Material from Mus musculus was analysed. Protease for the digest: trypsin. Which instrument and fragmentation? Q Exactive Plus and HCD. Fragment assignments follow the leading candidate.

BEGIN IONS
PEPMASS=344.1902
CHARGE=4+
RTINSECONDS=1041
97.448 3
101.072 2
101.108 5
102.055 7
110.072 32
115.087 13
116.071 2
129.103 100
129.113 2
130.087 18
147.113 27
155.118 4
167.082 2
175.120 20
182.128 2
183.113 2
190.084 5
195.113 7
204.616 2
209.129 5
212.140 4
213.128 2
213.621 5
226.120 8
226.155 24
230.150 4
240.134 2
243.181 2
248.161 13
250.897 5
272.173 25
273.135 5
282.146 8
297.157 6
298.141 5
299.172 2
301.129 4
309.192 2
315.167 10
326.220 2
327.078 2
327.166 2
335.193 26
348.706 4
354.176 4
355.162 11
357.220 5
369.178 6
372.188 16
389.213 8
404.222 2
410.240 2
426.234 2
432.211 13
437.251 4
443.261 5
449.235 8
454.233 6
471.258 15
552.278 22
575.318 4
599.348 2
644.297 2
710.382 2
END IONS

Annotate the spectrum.
147.113 [y1 +K], 248.161 [y2 +T], 335.193 [y3 +S], 449.235 [y4 +N], 315.167 [b3 +KAD], 372.188 [b4 +G], 471.258 [b5 +V], 599.348 [b6 +K], 348.706 [b7 2+ +P], 129.103 [y1-H2O], 130.087 [y1-NH3], 230.150 [y2-H2O], 116.071 [y2-NH3 2+], 432.211 [y4-NH3], 182.128 [b2-H2O], 183.113 [b2-NH3], 297.157 [b3-H2O], 298.141 [b3-NH3], 354.176 [b4-H2O], 355.162 [b4-NH3], 454.233 [b5-NH3], 404.222 [b8-NH3 2+], 101.108 [a1], 443.261 [a5], 327.166 [internal PQT], 101.072 [immonium Q]

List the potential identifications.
{"KADGVKPQTNSTK": 0.99}

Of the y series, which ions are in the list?
y1, y2, y3 and y4.

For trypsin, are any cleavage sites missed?
After K1; 1 in total.